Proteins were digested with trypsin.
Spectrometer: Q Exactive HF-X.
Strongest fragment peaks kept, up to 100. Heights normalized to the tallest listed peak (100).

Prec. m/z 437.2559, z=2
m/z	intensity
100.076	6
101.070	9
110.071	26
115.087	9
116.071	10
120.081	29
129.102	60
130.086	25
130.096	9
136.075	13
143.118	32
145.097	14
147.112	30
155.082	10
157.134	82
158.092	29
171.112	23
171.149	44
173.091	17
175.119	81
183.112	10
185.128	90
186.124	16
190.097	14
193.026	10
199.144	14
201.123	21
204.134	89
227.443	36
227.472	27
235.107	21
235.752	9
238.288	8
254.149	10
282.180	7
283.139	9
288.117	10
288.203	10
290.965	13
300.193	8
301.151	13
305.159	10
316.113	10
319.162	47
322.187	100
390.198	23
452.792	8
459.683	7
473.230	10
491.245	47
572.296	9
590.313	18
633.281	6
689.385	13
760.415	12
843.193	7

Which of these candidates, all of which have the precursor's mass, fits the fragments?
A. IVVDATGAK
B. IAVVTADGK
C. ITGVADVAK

IAVVTADGK, choice B. Compare the matched b and y ions: 2 for A, 9 for B and 2 for C.

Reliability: high, 99%
Annotated peaks:
147.112: y1
204.134: y2
319.162: y3
390.198: y4
491.245: y5
590.313: y6
689.385: y7
760.415: y8
185.128: b2
129.102: y1-H2O
130.086: y1-NH3
186.124: y2-H2O
301.151: y3-H2O
473.230: y5-H2O
157.134: a2
282.180: int(VVT-H2O)
288.117: int(TAD)
300.193: int(VVT)